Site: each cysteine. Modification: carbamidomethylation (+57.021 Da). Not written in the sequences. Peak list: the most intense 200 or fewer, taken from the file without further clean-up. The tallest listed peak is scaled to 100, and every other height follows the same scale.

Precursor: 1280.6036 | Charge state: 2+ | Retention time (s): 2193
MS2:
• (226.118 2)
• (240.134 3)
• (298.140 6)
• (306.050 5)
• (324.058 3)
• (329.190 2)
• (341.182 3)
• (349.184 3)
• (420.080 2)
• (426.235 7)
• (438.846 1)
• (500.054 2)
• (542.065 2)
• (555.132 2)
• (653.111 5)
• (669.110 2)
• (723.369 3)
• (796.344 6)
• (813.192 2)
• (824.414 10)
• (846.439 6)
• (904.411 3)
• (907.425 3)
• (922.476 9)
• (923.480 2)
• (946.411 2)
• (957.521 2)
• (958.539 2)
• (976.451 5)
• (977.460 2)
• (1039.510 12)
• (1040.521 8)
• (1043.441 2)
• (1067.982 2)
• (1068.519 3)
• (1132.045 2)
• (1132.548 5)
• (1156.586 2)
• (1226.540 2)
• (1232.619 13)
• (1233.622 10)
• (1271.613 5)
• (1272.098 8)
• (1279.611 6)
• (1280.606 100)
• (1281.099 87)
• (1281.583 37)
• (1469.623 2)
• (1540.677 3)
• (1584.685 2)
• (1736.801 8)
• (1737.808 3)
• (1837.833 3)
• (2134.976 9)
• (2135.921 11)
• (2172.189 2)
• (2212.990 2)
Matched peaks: 1280.606: p++ | 1281.099: p++ isotope | 824.414: b8 | 2134.976: y22 | 1736.801: y18 | 1272.098: p-NH3++ | 426.235: b4 | 298.140: b3 | 796.344: y8 | 1132.548: y23++ isotope | 1271.613: p-H2O++ | 349.184: y3 | 723.369: b7 | 1737.808: y18 isotope | 1837.833: y19 | 1540.677: y16 | 1469.623: y15 | 1067.982: y22++ | 1132.045: y23++
ID: PAEKPAETPVATSPTATDSTSGDSSR 90%
Elemental formula: C104H170N30O45 | Taxon: Homo sapiens

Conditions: Sample from Homo sapiens. Sample conditions: material: cell lysate tryptic digest; method: 1D RP UHPLC-MS/MS, 240 min gradient. Digestion: trypsin. Fragmentation method: HCD.